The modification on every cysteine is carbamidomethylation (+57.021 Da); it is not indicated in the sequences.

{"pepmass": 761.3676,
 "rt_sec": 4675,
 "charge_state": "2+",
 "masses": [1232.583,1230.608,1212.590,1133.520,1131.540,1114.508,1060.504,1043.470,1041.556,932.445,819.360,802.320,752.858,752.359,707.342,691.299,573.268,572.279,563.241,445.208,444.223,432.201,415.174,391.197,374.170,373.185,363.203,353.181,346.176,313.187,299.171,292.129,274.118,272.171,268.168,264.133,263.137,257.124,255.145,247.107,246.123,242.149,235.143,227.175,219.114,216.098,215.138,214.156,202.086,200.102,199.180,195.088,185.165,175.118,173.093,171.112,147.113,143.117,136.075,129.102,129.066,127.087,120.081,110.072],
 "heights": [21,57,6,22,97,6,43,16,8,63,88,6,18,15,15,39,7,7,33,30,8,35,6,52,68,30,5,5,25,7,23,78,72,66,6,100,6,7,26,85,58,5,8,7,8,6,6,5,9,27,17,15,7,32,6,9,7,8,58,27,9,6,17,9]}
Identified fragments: 175.12 = y1 +R | 272.17 = y2 +P | 432.20 = y3 +C | 563.24 = y4 +M | 691.30 = y5 +Q | 819.36 = y6 +Q | 932.45 = y7 +L | 1060.50 = y8 +Q | 1131.54 = y9 +A | 1230.61 = y10 +V | 292.13 = b2 +QY | 391.20 = b3 +V | 255.15 = y2-17 | 415.17 = y3-17 | 1043.47 = y8-17 | 1114.51 = y9-17 | 274.12 = b2-18 | 373.19 = b3-18 | 374.17 = b3-17 | 444.22 = b4-18 | 445.21 = b4-17 | 572.28 = b5-18 | 573.27 = b5-17 | 264.13 = a2 | 363.20 = a3 | 752.36 = parent-18(2+) | 752.86 = parent-17(2+) | 143.12 = VA-28 internal | 171.11 = VA internal | 200.10 = AQ internal | 214.16 = QL-28 internal | 235.14 = YV-28 internal | 242.15 = QL internal | 257.12 = QQ internal | 263.14 = YV internal | 299.17 = VAQ internal | 313.19 = AQL internal | 136.08 = imm(Y)
Interpretation: QYVAQLQQMCPR
Probability correct: 0.99
Formula: C64H104N20O19S2 | Calculated mass: 1520.7228 Da | Mass error: -1.4 ppm | Share of listed intensity explained: 75% | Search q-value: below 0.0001 | Observed mass: 1520.721 Da

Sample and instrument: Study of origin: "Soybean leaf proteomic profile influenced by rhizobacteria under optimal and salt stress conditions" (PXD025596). Source organism: Glycine max. Proteolysis: trypsin. Instrument = Q Exactive HF.